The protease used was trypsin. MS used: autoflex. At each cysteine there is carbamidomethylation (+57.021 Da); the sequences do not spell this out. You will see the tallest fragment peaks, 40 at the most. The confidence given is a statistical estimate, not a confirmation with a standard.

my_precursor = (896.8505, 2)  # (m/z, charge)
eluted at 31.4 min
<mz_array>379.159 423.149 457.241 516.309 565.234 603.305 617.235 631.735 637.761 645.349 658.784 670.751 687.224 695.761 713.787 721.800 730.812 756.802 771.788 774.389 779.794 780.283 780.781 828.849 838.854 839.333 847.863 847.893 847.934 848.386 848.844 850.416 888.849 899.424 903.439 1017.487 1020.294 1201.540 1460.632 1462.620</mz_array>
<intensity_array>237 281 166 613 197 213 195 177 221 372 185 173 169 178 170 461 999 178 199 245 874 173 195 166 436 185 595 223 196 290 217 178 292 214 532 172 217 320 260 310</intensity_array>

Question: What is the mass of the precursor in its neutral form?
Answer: 1791.686 Da. Working: subtract the proton mass 1.00728 from the m/z, then multiply by 2.

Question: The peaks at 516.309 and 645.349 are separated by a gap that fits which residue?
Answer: Between the peaks lies a gap of 129.040, matching glutamate (E), for which the residue mass is 129.043.

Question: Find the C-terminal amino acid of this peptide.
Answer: R, arginine.

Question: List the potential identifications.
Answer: AYSGDS[+79.9663]DNEEELVER (99%)

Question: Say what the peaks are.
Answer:
m/z 379.16: b4
m/z 423.15: int. YSGD
m/z 516.31: y4
m/z 645.35: y5
m/z 658.78: y11-H3PO4++
m/z 730.81: y13-H3PO4++
m/z 774.39: y6
m/z 779.79: y13++
m/z 847.86: precursor-H3PO4++
m/z 903.44: y7
m/z 1017.49: y8
m/z 1201.54: y10-H3PO4
m/z 1460.63: y13-H3PO4